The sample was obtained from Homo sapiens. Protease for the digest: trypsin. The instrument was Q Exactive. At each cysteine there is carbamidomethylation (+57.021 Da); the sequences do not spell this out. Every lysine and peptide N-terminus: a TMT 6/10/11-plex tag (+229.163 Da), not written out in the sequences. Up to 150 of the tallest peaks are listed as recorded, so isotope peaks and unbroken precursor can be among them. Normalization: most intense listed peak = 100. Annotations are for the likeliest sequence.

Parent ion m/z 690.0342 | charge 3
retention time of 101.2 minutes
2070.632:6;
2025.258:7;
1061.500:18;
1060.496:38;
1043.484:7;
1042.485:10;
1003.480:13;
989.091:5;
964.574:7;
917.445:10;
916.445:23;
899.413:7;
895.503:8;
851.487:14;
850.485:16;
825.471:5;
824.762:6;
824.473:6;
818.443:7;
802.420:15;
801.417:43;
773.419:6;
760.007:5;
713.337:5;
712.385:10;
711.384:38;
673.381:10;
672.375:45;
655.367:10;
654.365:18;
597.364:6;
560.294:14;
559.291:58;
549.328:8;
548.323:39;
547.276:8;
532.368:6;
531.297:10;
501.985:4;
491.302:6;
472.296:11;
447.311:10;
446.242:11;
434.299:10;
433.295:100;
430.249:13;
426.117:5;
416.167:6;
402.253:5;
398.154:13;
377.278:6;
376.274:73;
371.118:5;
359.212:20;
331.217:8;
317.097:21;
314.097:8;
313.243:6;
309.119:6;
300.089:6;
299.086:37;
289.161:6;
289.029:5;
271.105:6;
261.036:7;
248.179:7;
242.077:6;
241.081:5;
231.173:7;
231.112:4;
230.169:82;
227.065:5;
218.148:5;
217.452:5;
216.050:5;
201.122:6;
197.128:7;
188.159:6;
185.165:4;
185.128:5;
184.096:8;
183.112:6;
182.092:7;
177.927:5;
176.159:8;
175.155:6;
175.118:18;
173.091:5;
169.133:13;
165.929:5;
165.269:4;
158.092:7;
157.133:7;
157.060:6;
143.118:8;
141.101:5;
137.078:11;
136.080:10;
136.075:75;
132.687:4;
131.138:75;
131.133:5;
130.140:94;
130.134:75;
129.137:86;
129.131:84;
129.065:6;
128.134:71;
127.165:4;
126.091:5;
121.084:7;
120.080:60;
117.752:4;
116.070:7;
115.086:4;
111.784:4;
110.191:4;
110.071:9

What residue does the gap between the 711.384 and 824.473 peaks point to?
Gap 113.089: leucine or isoleucine (L/I), residue mass 113.084.

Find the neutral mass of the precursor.
M = (m/z − 1.00728) × 3 = 2067.081 Da.

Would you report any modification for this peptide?
Yes, modified as follows: deamidation on N6.

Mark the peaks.
  376.274 y1
  433.295 y2
  548.323 y3
  711.384 y4
  824.473 y5
  895.503 y6
  359.212 b1
  430.249 b2
  559.291 b3
  672.375 b4
  801.417 b5
  916.445 b6
  1003.480 b7
  1060.496 b8
  654.365 b4-H2O
  899.413 b6-NH3
  1042.485 b8-H2O
  331.217 a1
  402.253 a2
  531.297 a3
  773.419 a5
  157.133 LA-CO internal
  185.128 LA internal
  136.075 imm Y
  230.169 tag ion
  128.134 reporter ion
  129.131 reporter ion
  129.137 reporter ion
  130.134 reporter ion
  130.140 reporter ion
  131.133 reporter ion
  131.138 reporter ion
  137.078 imm Y isotope
  231.173 tag ion isotope
  377.278 y1 isotope
  434.299 y2 isotope
  549.328 y3 isotope
  560.294 b3 isotope
  655.367 b4-H2O isotope
  673.381 b4 isotope
  712.385 y4 isotope
  802.420 b5 isotope
  825.471 y5 isotope
  917.445 b6 isotope
  1043.484 b8-H2O isotope
  1061.500 b8 isotope

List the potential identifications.
EAELEN(+0.98)SGLALYDGK
Estimated confidence: confident, 99%

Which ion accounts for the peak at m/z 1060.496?
m/z 1060.496 is due to b8, that is, the first 8 residues (EAELENSG), charge 1+.

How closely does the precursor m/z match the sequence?
Theory gives m/z 690.0332; the error is then +1.5 ppm.

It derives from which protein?
Zinc finger CCHC domain-containing protein 8 (ZCCHC8, Q6NZY4), residues 325 to 339.